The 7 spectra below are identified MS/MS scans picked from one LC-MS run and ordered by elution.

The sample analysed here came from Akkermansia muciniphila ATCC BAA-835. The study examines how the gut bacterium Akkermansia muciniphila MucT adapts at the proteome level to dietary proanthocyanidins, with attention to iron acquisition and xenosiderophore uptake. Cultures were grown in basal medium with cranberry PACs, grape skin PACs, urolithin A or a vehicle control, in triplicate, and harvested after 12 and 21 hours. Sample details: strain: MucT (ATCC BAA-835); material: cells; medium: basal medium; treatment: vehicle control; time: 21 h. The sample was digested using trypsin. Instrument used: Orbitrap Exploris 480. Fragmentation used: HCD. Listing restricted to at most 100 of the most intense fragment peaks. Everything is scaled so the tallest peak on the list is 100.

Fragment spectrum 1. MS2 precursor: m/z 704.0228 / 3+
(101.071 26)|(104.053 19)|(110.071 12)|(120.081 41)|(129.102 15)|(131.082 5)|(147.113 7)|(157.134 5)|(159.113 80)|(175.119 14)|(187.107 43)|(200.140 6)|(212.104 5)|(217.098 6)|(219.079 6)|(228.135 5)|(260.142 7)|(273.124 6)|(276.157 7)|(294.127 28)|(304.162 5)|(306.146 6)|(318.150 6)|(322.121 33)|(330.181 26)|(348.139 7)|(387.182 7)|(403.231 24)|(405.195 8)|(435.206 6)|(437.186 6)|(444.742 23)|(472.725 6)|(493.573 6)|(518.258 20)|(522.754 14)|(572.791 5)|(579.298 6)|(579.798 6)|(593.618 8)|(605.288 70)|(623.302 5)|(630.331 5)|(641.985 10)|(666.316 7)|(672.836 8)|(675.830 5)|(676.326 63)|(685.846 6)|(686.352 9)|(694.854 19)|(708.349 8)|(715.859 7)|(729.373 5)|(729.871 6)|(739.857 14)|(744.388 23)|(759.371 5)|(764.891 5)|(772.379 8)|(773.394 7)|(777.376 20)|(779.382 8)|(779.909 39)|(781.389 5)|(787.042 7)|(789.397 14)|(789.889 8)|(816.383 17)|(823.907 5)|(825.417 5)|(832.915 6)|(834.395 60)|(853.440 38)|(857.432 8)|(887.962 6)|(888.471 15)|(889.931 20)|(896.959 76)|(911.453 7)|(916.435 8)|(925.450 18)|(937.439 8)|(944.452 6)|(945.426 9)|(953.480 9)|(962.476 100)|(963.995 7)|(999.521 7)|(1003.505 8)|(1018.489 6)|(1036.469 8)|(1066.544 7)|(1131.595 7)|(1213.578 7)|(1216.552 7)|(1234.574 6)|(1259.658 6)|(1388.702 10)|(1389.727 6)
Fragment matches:
ion	m/z
y1 +K	147.113
y2 +E	276.157
y3 +E	405.195
y6 +RLD	789.397
y7 +V	888.471
y7++	444.742
y8 +D	1003.505
y9 +K	1131.595
y10 +Q	1259.658
y10++	630.331
y11 +E	1388.702
y11++	694.854
y12++ +V	744.388
y13++ +A	779.909
y15++ +SF	896.959
y16++ +M	962.476
y16+++	641.985
b2 +SV	187.107
b3 +M	318.150
b15++	853.440
y1-H2O	129.102
y3-H2O	387.182
y6-NH3	772.379
y11-H2O++	685.846
y11-NH3++	686.352
y15-H2O++	887.962
y16-H2O++	953.480
a2	159.113
internal-MS	219.079
internal-SFA	306.146
internal-MSFA	437.186
imm. Q	101.071
imm. M	104.053
imm. F	120.081
Suggested sequence: SVMSFAVEQKDVRLDEEK
Estimated confidence: 99%
Monoisotopic mass: 2109.0412 Da; Organism: Akkermansia muciniphila

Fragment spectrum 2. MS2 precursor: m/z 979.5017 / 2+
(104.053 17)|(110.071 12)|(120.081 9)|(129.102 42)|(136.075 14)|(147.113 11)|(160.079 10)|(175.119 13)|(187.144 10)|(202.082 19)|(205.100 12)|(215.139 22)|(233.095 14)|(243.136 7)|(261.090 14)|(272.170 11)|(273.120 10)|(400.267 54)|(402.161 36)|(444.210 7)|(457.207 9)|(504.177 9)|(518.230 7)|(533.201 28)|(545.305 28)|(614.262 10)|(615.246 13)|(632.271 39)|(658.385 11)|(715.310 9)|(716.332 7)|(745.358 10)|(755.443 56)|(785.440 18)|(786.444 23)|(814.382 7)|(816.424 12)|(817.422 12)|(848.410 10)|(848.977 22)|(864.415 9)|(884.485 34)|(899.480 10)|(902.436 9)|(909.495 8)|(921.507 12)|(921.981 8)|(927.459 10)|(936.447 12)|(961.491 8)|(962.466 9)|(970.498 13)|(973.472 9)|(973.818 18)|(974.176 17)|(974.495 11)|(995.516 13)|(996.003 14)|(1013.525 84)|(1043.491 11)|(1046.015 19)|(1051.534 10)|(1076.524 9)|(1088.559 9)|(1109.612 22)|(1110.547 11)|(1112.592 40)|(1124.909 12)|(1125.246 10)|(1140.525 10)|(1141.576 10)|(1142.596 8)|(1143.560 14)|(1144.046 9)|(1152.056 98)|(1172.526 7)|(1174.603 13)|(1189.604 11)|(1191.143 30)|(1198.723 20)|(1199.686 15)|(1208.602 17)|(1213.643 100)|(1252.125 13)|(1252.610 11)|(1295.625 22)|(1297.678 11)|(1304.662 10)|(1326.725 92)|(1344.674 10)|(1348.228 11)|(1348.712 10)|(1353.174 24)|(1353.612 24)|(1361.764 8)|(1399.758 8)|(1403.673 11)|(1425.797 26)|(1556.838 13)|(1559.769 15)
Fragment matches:
ion	m/z
y1 +R	175.119
y5	545.305
y6 +L	658.385
y7 +P	755.443
y8 +E	884.485
y9 +E	1013.525
y10 +V	1112.592
y11 +T	1213.643
y12 +I	1326.725
y13 +V	1425.797
y14 +M	1556.838
b2 +NS	202.082
b3 +A	273.120
b4 +E	402.161
b5 +M	533.201
b6 +V	632.271
b7 +I	745.358
y9-H2O	995.516
b6-H2O	614.262
b6-NH3	615.246
b9-H2O	927.459
parent-H2O++	970.498
imm. M	104.053
Suggested sequence: NSAEMVITVEEPLPSSVR
Estimated confidence: 99%
Monoisotopic mass: 1956.9826 Da; Organism: Akkermansia muciniphila

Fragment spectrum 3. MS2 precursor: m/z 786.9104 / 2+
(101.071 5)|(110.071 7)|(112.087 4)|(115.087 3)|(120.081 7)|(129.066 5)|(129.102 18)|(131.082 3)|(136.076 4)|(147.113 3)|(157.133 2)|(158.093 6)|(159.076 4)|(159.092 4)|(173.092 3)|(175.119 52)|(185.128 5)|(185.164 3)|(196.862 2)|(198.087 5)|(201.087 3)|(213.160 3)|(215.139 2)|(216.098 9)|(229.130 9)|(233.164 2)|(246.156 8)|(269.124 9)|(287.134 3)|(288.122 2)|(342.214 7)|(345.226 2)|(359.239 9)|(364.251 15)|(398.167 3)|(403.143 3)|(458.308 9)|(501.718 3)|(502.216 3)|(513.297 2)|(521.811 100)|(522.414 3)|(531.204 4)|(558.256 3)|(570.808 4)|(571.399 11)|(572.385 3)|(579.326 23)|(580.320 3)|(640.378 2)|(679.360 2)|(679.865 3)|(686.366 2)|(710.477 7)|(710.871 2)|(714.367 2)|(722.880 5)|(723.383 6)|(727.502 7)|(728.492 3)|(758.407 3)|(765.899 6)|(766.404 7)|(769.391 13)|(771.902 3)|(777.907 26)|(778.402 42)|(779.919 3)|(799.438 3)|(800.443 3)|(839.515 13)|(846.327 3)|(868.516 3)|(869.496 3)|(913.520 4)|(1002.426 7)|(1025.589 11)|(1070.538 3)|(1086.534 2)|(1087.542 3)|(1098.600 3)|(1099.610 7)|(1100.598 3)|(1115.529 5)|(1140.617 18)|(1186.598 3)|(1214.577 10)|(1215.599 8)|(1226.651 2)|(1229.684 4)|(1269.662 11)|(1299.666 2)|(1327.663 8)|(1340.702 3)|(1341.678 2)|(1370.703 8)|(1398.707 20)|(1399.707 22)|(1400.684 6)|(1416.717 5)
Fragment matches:
ion	m/z
y1 +R	175.119
y2 +A	246.156
y3 +L	359.239
y4 +V	458.308
y8++	521.811
y9++ +D	579.326
y11++ +AE	679.360
y12++ +S	722.880
b2 +GA	129.066
b3 +S	216.098
b4 +A	287.134
b6 +ED	531.204
b8 +WE	846.327
b9 +R	1002.426
b9++	501.718
b10++ +I	558.256
b11 +V	1214.577
b12 +L	1327.663
b13 +A	1398.707
y1-NH3	158.093
y2-NH3	229.130
y3-NH3	342.214
y7-NH3	839.515
y8-NH3	1025.589
y8-NH3++	513.297
y9-NH3	1140.617
y9-NH3++	570.808
y10-NH3	1269.662
y11-NH3	1340.702
y12-NH3++	714.367
b3-H2O	198.087
b4-H2O	269.124
b5-H2O	398.167
a2	101.071
a12	1299.666
a13	1370.703
parent-H2O++	777.907
parent-NH3++	778.402
internal-AS-CO	131.082
internal-LA-CO	157.133
internal-AS	159.076
internal-AE-CO	173.092
internal-LA	185.128
internal-IV-CO	185.164
internal-AE	201.087
internal-IV	213.160
internal-SAED	403.143
imm. R-NH3	112.087
imm. W	159.092
b9++ isotope	502.216
y11++ isotope	679.865
y12++ isotope	723.383
b13 isotope	1399.707
Suggested sequence: GASAEDWERIVLAR
Estimated confidence: 99%
Monoisotopic mass: 1571.8056 Da; Organism: Akkermansia muciniphila

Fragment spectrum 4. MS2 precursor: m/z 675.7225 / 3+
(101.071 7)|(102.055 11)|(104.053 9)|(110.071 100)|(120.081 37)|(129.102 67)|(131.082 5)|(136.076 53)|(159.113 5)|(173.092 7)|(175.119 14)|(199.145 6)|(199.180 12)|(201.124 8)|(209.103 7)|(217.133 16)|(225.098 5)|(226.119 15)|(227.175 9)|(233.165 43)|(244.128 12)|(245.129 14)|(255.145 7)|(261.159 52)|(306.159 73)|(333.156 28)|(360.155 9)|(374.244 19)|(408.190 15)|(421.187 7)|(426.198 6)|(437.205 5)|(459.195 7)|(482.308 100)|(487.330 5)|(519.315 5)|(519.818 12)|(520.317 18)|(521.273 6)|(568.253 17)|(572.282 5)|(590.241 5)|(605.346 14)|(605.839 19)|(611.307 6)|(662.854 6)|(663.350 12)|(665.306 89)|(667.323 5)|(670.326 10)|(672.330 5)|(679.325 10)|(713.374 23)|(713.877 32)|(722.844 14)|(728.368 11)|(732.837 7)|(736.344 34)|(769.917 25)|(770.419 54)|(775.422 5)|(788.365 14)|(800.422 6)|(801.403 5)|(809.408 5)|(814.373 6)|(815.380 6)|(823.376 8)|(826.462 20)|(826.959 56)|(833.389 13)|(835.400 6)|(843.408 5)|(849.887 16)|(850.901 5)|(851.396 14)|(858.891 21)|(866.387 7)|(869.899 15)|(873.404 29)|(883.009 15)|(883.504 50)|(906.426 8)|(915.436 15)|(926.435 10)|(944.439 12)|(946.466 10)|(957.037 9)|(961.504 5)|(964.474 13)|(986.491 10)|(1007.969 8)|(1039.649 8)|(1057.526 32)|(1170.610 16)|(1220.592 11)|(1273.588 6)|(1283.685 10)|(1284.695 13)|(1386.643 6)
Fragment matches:
ion	m/z
y1 +R	175.119
y4 +PLP	482.308
y11++	605.346
y12++ +D	662.854
y13++ +T	713.374
y14++ +L	769.917
y15++ +I	826.462
y16++ +I	883.009
b2 +LF	261.159
b3 +I	374.244
b4 +I	487.330
y2-NH3	255.145
a2	233.165
imm. Q	101.071
imm. F	120.081
y13++ isotope	713.877
Suggested sequence: LFIILTDGSIARQDPLPR
Estimated confidence: 90%
Monoisotopic mass: 2024.1419 Da; Organism: Akkermansia muciniphila
Likely co-fragmented peptide: EADKPFYLYMSHYAIHAPFDMR (4+, m/z 676.32): y2 306.159, y3 421.187, y4 568.253, y5 665.306, y6 736.344, b7 851.396, y7 873.404, b8 964.474, y8 986.491, y9 1057.526, y10 1220.592

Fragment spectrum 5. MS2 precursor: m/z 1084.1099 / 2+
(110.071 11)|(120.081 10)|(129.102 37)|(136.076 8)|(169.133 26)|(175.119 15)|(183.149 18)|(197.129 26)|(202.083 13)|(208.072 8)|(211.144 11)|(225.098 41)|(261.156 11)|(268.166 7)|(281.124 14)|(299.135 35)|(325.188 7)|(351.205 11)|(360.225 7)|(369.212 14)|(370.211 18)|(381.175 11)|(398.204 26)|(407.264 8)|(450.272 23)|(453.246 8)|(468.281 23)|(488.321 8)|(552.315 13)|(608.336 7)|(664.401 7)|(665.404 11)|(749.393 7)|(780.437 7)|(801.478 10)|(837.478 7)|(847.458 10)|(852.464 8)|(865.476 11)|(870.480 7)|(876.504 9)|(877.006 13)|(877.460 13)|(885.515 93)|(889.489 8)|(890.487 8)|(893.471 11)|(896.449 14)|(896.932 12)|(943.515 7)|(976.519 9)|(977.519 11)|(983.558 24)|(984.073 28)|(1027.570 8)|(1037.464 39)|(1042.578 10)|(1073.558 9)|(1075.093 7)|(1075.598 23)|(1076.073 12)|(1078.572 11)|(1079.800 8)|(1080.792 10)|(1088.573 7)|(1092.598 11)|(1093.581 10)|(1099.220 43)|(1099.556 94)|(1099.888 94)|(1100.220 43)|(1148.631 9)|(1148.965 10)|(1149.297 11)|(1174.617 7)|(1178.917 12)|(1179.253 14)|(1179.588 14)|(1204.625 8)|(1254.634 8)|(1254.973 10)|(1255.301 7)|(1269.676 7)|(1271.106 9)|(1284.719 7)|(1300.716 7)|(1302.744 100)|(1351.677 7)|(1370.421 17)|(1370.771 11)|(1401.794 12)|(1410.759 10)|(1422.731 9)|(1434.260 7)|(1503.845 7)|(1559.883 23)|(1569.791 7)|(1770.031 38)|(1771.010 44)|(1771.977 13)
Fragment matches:
ion	m/z
y3 +GGK	261.156
y4 +V	360.225
y5 +K	488.321
y8 +ALE	801.478
y10 +YQ	1092.598
y12 +PI	1302.744
y13 +V	1401.794
y15 +GT	1559.883
y15++	780.437
y17 +PI	1770.031
y17++	885.515
y19++ +PV	983.558
b2 +NS	202.083
b3 +P	299.135
b4 +V	398.204
b6 +PI	608.336
b9 +GTV	865.476
b11 +PI	1075.598
y1-H2O	129.102
y12-H2O	1284.719
y17-H2O++	876.504
y17-NH3++	877.006
b3-H2O	281.124
b4-NH3	381.175
b8-NH3	749.393
b9-H2O	847.458
a4	370.211
a9	837.478
parent-H2O++	1075.093
internal-PIG	268.166
internal-PIGT	369.212
internal-PVPI	407.264
internal-PIGTV	468.281
imm. Y	136.076
Suggested sequence: NSPVPIGTVPIYQALEKVGGK
Estimated confidence: 99%
Monoisotopic mass: 2166.2049 Da; Organism: Akkermansia muciniphila

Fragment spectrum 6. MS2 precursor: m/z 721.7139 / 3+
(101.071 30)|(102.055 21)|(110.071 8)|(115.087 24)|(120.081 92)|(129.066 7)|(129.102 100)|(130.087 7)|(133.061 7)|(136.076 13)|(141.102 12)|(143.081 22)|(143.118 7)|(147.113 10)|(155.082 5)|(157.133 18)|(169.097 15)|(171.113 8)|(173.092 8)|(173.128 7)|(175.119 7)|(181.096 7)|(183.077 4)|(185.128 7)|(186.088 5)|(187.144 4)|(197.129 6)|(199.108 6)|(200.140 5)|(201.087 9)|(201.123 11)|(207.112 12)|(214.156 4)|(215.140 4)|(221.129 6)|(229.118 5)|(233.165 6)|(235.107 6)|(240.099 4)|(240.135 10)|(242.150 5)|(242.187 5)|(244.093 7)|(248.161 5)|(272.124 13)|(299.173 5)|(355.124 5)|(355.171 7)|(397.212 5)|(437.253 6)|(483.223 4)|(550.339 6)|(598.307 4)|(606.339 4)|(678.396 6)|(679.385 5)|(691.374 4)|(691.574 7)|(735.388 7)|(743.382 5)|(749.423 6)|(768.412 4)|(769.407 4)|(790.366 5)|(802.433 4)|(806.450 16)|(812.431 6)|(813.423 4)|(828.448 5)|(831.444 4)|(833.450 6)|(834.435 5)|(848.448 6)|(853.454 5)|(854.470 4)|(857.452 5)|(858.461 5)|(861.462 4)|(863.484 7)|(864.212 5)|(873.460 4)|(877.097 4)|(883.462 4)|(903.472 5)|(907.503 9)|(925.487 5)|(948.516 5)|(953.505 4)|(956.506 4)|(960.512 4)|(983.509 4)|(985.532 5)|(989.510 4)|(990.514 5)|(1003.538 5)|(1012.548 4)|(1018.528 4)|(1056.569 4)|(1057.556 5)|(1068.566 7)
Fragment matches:
ion	m/z
y1 +R	175.119
y3 +VY	437.253
y4 +I	550.339
y5 +Q	678.396
y6 +A	749.423
y7 +G	806.450
y8 +T	907.503
b2 +AI	185.128
b10	1056.569
b15++	743.382
y9-H2O	960.512
y16-NH3++	873.460
a2	157.133
imm. Q	101.071
imm. E	102.055
imm. Y	136.076
Suggested sequence: AIDTLKLEGDEATGAQIVYR
Estimated confidence: 90%
Monoisotopic mass: 2162.1219 Da; Organism: Akkermansia muciniphila

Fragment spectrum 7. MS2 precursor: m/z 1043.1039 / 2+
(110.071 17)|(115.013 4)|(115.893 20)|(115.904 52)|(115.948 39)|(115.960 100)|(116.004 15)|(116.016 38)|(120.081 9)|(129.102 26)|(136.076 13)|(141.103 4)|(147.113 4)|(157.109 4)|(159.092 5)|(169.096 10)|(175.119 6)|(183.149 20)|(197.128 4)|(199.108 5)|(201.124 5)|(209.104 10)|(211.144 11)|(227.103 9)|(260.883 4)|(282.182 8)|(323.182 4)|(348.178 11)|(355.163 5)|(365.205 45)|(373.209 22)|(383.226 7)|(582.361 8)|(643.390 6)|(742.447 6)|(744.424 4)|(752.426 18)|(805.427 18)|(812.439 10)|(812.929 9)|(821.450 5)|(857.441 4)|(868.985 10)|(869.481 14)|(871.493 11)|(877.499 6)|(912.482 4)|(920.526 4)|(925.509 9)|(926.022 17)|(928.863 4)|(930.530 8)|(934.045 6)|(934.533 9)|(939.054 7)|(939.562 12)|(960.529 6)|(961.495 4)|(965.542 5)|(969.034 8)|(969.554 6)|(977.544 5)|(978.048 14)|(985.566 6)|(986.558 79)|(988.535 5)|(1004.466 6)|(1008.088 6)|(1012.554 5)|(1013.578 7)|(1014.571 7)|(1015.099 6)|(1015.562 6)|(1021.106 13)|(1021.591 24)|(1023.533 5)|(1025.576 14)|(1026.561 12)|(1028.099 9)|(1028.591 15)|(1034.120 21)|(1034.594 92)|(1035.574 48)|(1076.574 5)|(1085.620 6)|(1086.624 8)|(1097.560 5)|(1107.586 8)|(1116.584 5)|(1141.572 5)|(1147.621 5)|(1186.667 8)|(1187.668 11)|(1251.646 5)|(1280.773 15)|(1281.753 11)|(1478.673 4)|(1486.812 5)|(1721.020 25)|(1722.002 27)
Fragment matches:
ion	m/z
y5	582.361
y12	1280.773
y16	1721.020
y17++ +R	939.054
b2 +AH	209.104
b3 +R	365.205
b7	805.427
b10 +SIA	1076.574
b11 +A	1147.621
b14++ +SIR	752.426
b16++ +HL	877.499
b17++ +L	934.045
b18++ +S	977.544
y2-H2O	201.124
y17-NH3++	930.530
b3-NH3	348.178
b9-NH3	988.535
b14-NH3	1486.812
b15-NH3++	812.439
b16-NH3++	868.985
b18-NH3++	969.034
parent-NH3++	1034.594
imm. H	110.071
b16-NH3++ isotope	869.481
y17++ isotope	939.562
Suggested sequence: AHRPTLESIAASIRHLLSI
Estimated confidence: 99%
Monoisotopic mass: 2084.1855 Da; Organism: Akkermansia muciniphila